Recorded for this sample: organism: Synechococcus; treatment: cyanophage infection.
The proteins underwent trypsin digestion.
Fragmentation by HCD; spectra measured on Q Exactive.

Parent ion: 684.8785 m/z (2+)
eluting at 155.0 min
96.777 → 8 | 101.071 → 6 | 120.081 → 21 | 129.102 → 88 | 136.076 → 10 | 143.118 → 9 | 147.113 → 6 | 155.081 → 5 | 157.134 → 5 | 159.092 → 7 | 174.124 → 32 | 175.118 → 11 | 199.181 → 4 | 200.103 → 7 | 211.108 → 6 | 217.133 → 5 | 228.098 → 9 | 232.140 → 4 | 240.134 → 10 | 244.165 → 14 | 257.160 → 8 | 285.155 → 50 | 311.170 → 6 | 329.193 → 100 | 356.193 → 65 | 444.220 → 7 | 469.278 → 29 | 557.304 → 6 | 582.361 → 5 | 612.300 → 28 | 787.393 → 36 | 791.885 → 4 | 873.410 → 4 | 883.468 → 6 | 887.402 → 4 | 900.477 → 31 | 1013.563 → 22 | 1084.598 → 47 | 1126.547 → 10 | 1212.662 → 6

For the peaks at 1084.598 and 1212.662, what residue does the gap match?
Subtraction gives 128.064, which matches the residue mass of glutamine (Q) (128.059).

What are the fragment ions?
101.071,imm(Q)
129.102,a1
155.081,int. PG
175.118,y1
200.103,int. QA
232.140,y2
257.160,a2
285.155,b2
329.193,y3
356.193,b3
444.220,y4
469.278,b4
557.304,y5
582.361,b5
787.393,y7
900.477,y8
1013.563,y9
1084.598,y10
1212.662,y11

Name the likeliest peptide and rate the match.
(cam)-VQALITELDPGR
Confidence: 90%

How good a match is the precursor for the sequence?
Calculated m/z 684.8777 implies an error of +1.1 ppm.